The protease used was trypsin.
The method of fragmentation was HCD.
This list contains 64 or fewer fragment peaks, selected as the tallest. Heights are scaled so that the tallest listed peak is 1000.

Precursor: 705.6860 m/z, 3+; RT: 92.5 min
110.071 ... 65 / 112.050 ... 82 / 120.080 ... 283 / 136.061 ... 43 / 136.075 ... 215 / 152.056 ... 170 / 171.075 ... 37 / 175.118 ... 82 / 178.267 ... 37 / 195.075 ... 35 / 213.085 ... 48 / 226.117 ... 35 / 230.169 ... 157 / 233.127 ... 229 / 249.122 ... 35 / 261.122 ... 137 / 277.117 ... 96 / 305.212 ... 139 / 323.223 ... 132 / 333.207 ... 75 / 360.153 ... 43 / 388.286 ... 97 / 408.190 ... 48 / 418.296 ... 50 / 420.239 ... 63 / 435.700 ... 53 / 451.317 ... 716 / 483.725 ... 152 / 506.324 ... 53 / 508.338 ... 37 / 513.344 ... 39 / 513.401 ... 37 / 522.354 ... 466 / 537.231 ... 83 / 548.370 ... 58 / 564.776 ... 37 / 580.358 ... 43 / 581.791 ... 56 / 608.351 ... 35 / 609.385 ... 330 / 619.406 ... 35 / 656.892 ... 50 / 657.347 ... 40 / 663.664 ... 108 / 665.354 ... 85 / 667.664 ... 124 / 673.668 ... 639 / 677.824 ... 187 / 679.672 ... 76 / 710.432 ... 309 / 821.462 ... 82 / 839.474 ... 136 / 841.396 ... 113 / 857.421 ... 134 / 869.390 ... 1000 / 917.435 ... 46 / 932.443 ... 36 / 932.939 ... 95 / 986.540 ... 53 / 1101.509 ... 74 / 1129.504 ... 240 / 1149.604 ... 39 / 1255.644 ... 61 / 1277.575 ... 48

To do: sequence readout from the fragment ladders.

Precursor record: m/z 705.6860 | charge 3+ | neutral mass 2114.036 Da.

Stepping through the y ions from the C-terminus, beginning from water plus a proton (19.018):
y1 451.317: +432.299 = K(+304.21)
y2 522.354: +71.037 = A
y3 609.385: +87.031 = S
y4 710.432: +101.047 = T
y5 839.474: +129.042 = E
y6 986.540: +147.066 = F
y7 1149.604: +163.064 = Y
Going from the last y ion to the whole peptide (MH+): 965.44 = an unread stretch

b series, N-terminal residue first, counted from a proton (1.007):
b1 420.239: +419.232 = D with the terminal +304.21
b 869.390: +449.151 = an unread stretch
b 1129.504: +260.114 = possibly L/I + M(+15.99), or P + Y (order not shown)

Joining the ladders at b 869.390 and y 1149.604: 97.06 = P

Result: [TMTpro]-D[gap 449.151]PYFETSAK[TMTpro], incomplete where a mass is shown.

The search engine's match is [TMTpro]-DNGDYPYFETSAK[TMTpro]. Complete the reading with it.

449.151 Da is NGDY, whose residues add up to 449.155.
Its calculated mass is 2114.045 Da, and the precursor gives 2114.036.

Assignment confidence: 0.99
Peak identities: y1 451.317, y2 522.354, y3 609.385, y4 710.432, y5 839.474, y6 986.540, y7 1149.604, b1 420.239, b5 869.390, b7 1129.504, y5-H2O 821.462, a5 841.396, a7 1101.509, int(YP-CO) 233.127, int(FE-CO) 249.122, int(YP) 261.122, int(FE) 277.117, int(PYF) 408.190, int(PYFE) 537.231, Imm-F 120.080, Imm-Y 136.075, intact tag 305.212